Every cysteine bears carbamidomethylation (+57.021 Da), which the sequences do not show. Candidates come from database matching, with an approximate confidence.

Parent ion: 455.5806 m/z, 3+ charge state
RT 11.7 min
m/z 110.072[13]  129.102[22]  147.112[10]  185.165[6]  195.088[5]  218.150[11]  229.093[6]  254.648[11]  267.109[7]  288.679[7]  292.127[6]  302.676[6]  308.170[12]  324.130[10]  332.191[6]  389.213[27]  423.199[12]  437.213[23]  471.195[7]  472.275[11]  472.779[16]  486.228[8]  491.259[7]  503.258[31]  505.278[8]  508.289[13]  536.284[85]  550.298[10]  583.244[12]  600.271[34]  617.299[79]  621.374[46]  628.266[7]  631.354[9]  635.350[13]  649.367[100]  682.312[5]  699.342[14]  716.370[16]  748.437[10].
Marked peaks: 147.112 -> y1, 218.150 -> y2, 332.191 -> y3, 389.213 -> y4, 503.258 -> y5, 617.299 -> y6, 716.370 -> y7, 308.170 -> b3, 437.213 -> b4, 536.284 -> b5, 649.367 -> b6, 748.437 -> b7, 129.102 -> y1-H2O, 486.228 -> y5-NH3, 600.271 -> y6-NH3, 699.342 -> y7-NH3, 631.354 -> b6-H2O, 508.289 -> a5, 621.374 -> a6, 195.088 -> internal GH, 229.093 -> internal NN, 267.109 -> internal HE, 324.130 -> internal GHE, 423.199 -> internal GHEV, 110.072 -> imm H
Rank 1: LGHEVLVNNGNAK
Assignment confidence: 99%
Other possibilities: none close
Calculated monoisotopic mass: 1363.7208 Da | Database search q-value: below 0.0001 | Protein's organism: Sordaria macrospora | Neutral mass: 1363.720 Da | Order not shown by the fragments: L1-H3

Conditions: This sample is of Sordaria macrospora origin. Recorded for this sample: strain: R19027 (wild type); genotype: wild type; genome: PRJNA391581; material: mycelium; time: 7 days; medium: BMM liquid medium; method: trypsin digestion, pH 8. The peptides result from digestion with trypsin.